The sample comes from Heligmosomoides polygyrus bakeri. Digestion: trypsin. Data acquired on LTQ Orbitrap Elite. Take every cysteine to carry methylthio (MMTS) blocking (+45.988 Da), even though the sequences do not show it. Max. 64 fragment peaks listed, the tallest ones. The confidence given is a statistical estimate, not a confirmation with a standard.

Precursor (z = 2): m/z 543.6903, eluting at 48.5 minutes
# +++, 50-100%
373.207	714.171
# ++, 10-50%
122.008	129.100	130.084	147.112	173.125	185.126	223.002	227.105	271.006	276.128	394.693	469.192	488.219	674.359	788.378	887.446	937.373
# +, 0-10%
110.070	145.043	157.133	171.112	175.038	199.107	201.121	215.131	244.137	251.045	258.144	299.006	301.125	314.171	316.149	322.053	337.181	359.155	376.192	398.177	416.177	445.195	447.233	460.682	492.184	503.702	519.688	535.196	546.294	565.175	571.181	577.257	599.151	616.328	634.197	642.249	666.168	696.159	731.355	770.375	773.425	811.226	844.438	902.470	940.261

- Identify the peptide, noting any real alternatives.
  CCGDKDPEK
Conf.: very high

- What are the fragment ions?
  373.207 = y3; 714.171 = b6; 788.378 = y7; 271.006 = a2; 147.112 = y1; 129.100 = y1-H2O; 469.192 = y8++; 130.084 = y1-NH3; 122.008 = a1; 937.373 = y8; 394.693 = y7++; 416.177 = int. GDKD; 616.328 = y5; 940.261 = b8; 258.144 = y2-H2O; 696.159 = b6-H2O; 731.355 = y6; 770.375 = y7-H2O; 811.226 = b7; 460.682 = y8-NH3++; 359.155 = int. DKD; 322.053 = int. CGD